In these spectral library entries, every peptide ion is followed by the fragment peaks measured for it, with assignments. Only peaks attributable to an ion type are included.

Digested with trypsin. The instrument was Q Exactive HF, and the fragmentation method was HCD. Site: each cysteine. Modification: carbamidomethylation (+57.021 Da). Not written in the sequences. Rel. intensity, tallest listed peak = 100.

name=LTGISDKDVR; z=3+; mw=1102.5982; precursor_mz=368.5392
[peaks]
[175.119,35] (y1)
[187.144,24] (a2)
[274.187,100] (y2)
[360.188,7] (y6(2+))
[416.729,8] (y7(2+))
[445.238,28] (y8(2+))
[495.764,11] (y9(2+))
[632.338,7] (y5)
[719.364,44] (y6)
[832.455,7] (y7)
Certainty: 0.99

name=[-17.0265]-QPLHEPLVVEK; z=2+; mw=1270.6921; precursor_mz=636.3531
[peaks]
[102.055,4] (imm. E)
[110.072,13] (imm. H)
[129.102,49] (y1-18)
[130.086,24] (y1-17)
[147.113,55] (y1)
[209.092,4] (b2)
[211.145,3] (int(PL))
[223.156,9] (int(LH-28))
[229.119,4] (int(VE))
[251.151,3] (int(LH))
[258.145,49] (y2-18)
[267.109,5] (int(HE))
[276.155,55] (y2)
[310.213,3] (int(PLV))
[375.223,45] (y3)
[409.282,3] (int(PLVV))
[431.240,28] (a4)
[459.235,41] (b4)
[474.295,10] (y4)
[475.770,29] (y8(2+))
[532.312,15] (y9(2+))
[538.323,3] (int(PLVVE))
[560.282,17] (a5)
[588.277,100] (b5)
[627.352,13] (parent-18(2+))
[684.430,62] (y6)
[685.326,5] (b6)
[795.469,9] (y7-18)
[798.418,41] (b7)
[813.470,29] (y7)
[897.482,58] (b8)
[996.548,38] (b9)
[1125.602,24] (b10)
[1142.659,5] (y10-18)
Certainty: 0.99

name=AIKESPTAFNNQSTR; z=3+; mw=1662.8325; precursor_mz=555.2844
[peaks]
[102.056,8] (imm. E)
[120.081,100] (imm. F)
[157.134,37] (a2)
[158.093,4] (y1-17)
[175.118,17] (y1)
[185.129,20] (b2)
[262.118,7] (int(FN))
[276.165,8] (y2)
[345.176,5] (int(KES))
[363.195,40] (y3)
[390.717,6] (b8-18(2+))
[433.711,6] (y7(2+))
[491.257,28] (y4)
[529.301,22] (b5)
[587.297,6] (b11(2+))
[588.271,6] (y5-17)
[605.301,51] (y5)
[702.315,18] (y6-17)
[709.388,18] (b7-18)
[719.343,63] (y6)
[727.401,5] (b7)
[780.424,7] (b8-18)
[798.444,29] (b8)
[849.380,9] (y7-17)
[866.405,38] (y7)
[937.449,6] (y8)
Certainty: 0.99

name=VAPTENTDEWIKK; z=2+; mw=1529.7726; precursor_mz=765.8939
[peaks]
[129.102,11] (y1-18)
[130.086,2] (y1-17)
[143.118,9] (a2)
[147.113,7] (y1)
[171.113,15] (b2)
[181.097,2] (int(PT-18))
[199.108,7] (int(PT))
[242.187,1] (int(IK))
[275.207,11] (y2)
[310.140,2] (int(PTE-18))
[328.149,2] (int(PTE))
[388.291,2] (y3)
[543.241,1] (int(PTENT))
[574.370,4] (y4)
[632.316,3] (y10(2+))
[671.830,8] (y11-18(2+))
[672.327,8] (y11-17(2+))
[680.840,100] (y11(2+))
[703.413,5] (y5)
[707.348,1] (y12-18(2+))
[707.851,2] (y12-17(2+))
[716.363,13] (y12(2+))
[919.490,2] (y7)
[1033.533,7] (y8)
[1162.568,7] (y9)
[1263.620,8] (y10)
[1360.671,12] (y11)
Certainty: 0.99

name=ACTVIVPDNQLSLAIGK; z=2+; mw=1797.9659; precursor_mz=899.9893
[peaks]
[201.123,3] (int(TV))
[204.133,6] (y2)
[232.075,10] (b2)
[296.197,4] (int(TVI-18))
[314.207,8] (int(TVI))
[315.112,17] (b3-18)
[317.217,2] (y3)
[333.123,16] (b3)
[370.244,11] (y4-18)
[388.256,3] (y4)
[414.179,28] (b4-18)
[432.189,22] (b4)
[501.340,3] (y5)
[517.278,6] (a5)
[527.263,11] (b5-18)
[545.276,19] (b5)
[588.371,8] (y6)
[616.350,3] (a6)
[626.335,8] (b6-18)
[644.346,7] (b6)
[943.551,3] (y9)
[1080.515,2] (b10-18)
[1155.636,100] (y11)
[1254.705,27] (y12)
[1367.778,14] (y13)
[1466.837,2] (y14)
Certainty: 0.99